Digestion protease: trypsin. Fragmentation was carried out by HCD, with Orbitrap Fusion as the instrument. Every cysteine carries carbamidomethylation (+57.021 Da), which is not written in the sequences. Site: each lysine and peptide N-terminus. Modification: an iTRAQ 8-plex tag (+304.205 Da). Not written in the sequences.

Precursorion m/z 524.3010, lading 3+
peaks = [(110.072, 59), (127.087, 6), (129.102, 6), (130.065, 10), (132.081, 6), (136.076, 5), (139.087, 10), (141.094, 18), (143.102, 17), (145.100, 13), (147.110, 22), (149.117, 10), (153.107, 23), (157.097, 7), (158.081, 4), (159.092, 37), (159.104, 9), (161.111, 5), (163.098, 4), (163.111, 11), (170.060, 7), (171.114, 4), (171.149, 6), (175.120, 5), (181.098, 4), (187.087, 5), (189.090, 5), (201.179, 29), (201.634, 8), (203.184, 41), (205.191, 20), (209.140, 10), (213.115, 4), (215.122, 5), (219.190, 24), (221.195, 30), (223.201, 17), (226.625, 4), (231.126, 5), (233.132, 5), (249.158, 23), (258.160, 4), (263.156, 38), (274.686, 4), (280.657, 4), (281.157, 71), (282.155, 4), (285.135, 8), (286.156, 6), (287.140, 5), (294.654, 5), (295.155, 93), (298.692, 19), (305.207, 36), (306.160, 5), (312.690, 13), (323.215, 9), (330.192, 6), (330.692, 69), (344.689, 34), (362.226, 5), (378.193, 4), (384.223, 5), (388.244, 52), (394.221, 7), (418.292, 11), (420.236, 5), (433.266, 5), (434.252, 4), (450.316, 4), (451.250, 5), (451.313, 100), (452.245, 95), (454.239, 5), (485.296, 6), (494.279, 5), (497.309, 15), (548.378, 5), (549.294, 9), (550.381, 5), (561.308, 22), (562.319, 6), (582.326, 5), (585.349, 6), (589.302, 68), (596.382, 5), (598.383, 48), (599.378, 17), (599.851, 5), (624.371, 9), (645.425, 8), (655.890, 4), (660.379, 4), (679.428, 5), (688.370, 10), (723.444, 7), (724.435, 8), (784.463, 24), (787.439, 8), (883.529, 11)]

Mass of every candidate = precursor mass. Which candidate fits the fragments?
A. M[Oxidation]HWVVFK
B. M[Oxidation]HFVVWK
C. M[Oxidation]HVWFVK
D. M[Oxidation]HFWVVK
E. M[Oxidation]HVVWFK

Best fit: E

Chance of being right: 0.99
Peaks accounted for: 451.313 -> y1, 452.245 -> b1, 295.155 -> b2^2, 589.302 -> b2, 110.072 -> imm(H), 598.383 -> y2, 159.092 -> imm(W), 344.689 -> b3^2, 784.463 -> y3, 561.308 -> a2, 883.529 -> y4, 688.370 -> b3, 624.371 -> b3-CH4SO, 787.439 -> b4, 394.221 -> b4^2, 723.444 -> b4-CH4SO, 384.223 -> y3-NH3^2, 660.379 -> a3